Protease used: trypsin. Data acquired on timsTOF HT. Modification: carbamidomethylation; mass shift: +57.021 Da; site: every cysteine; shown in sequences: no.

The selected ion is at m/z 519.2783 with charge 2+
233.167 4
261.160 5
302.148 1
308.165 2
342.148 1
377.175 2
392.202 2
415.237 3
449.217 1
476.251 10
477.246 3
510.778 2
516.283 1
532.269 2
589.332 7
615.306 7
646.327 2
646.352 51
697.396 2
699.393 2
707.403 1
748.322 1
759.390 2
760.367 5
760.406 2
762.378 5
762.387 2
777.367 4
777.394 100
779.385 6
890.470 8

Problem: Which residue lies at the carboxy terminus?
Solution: Arginine [R].

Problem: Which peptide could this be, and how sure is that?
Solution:
* FIMGLVSDR, probability 99%

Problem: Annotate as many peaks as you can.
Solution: 233.167 -> a2; 261.160 -> b2; 377.175 -> y3; 392.202 -> b3; 415.237 -> int(IMGL); 449.217 -> b4; 476.251 -> y4; 589.332 -> y5; 646.352 -> y6; 759.390 -> y7-H2O; 760.367 -> y7-NH3; 777.394 -> y7; 890.470 -> y8

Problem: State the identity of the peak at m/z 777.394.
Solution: m/z 777.394 represents y7, namely the last 7 residues (MGLVSDR), charge 1+.

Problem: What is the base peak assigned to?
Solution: At m/z 777.394 the ion is y7, which denotes the last 7 residues (MGLVSDR), charge 1+.

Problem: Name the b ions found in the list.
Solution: b2, b3 and b4.

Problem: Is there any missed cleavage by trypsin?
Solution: Missed cleavages: none.